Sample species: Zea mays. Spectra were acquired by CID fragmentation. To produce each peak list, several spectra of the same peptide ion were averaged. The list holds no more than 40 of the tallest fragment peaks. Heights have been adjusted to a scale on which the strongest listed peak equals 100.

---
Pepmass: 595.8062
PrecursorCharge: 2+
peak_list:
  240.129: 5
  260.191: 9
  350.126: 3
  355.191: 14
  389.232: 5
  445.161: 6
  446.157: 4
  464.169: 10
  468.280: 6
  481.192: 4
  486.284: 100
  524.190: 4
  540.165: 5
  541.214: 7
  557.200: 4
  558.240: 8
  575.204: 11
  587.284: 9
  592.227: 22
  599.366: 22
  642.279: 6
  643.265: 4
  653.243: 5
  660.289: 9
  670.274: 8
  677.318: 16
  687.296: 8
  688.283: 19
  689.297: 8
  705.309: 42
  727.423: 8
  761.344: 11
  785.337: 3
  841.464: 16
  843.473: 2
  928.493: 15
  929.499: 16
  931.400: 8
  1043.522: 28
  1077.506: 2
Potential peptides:
1. FN(deam)SNQIPEKI [high, 99%]
Share of listed intensity explained: 83%
Peak assignments: 486.284 [y4] | 705.309 [b6] | 1043.522 [y9] | 592.227 [b5] | 599.366 [y5] | 688.283 [b6-NH3] | 677.318 [a6] | 929.499 [y8 13C] | 841.464 [y7] | 928.493 [y8] | 355.191 [int PEK] | 575.204 [b5-NH3] | 464.169 [b4] | 260.191 [y2] | 587.284 [precursor-NH3^2] | 687.296 [b6-H2O] | 931.400 [b8] | 689.297 [b6-NH3 13C] | 727.423 [y6] | 468.280 [y4-H2O] | 445.161 [int N(deam)SNQ] | 389.232 [y3] | 446.157 [b4-H2O] | 785.337 [b7-NH3] | 350.126 [b3]